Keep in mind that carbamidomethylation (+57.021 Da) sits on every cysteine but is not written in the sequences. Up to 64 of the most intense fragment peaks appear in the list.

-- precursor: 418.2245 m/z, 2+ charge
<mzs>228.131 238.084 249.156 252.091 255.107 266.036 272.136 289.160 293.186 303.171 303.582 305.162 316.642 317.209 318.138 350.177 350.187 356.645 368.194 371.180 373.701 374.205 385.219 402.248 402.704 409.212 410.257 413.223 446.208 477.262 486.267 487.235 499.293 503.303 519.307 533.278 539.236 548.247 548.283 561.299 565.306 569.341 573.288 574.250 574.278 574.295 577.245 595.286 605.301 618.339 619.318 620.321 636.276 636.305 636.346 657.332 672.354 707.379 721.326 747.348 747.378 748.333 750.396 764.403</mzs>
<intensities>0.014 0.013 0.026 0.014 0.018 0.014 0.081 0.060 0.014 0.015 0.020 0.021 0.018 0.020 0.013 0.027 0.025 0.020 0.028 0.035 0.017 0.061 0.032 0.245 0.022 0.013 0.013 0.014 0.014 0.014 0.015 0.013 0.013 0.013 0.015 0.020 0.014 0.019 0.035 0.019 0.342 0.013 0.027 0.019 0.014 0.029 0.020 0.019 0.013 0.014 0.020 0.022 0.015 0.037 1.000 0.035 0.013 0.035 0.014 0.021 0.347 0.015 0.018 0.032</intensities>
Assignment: AQAYLNR
Confidence in the match: confident
Modified residues: none | Molecular formula: C36H58N12O11 | Monoisotopic mass: 834.4348 Da | Precursor mass error: -0.4 ppm | Matched intensity: 68% | Protein: 2-oxoacid ferredoxin oxidoreductase Vor (vor, A0A0H3CCR2) | Protein positions: 408-414 | Measured neutral mass: 834.434 Da | Residues the ladder does not order: N6-R7
Annotation:
289.160	y2+
402.248	y3+
565.306	y4+
636.346	y5+
764.403	y6+
272.136	y2-NH3+
385.219	y3-NH3+
548.283	y4-NH3+
619.318	y5-NH3+
747.378	y6-NH3+
409.212	precursor-H2O++
228.131	LN internal

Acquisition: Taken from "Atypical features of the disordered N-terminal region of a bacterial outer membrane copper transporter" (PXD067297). The specimen is from Caulobacter vibrioides NA1000. Sample details: strain: NA1000; medium: PYE. Proteolytic enzyme: trypsin. Instrument = timsTOF Pro.